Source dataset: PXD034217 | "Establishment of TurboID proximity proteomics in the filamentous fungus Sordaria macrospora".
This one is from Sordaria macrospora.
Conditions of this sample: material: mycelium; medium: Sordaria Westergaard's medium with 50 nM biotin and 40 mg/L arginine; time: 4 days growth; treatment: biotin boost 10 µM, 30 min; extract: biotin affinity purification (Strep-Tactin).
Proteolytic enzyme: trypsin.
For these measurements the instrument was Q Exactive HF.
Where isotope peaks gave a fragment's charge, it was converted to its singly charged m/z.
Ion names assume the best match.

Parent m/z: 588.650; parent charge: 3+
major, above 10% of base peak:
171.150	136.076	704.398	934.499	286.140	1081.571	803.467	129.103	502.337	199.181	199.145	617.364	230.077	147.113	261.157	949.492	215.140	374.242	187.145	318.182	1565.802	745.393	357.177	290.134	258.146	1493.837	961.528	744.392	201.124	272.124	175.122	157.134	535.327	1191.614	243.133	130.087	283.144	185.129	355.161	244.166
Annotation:
147.113  y1
261.157  y2
374.242  y3
502.337  y4
617.364  y5
704.398  y6
803.467  y7
934.499  y8
1081.571  y9
1565.802  y14
199.145  b2
129.103  y1-H2O
130.087  y1-NH3
1191.614  y10-H2O
171.150  a2
157.134  int LA-CO
185.129  int LA
272.124  int VGD
286.140  int GDL
357.177  int GDLA
Sequences that fit:
- VVGDLAQFMVSN(deam)KLNK: near certain, 98%
Theoretical neutral mass: 1762.9288 Da
Cleavages seen: 10 of 15
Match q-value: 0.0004
Source protein: Pyruvate carboxylase (SMACR_05967, A0A8S8ZUM7)
Protein positions: 883-898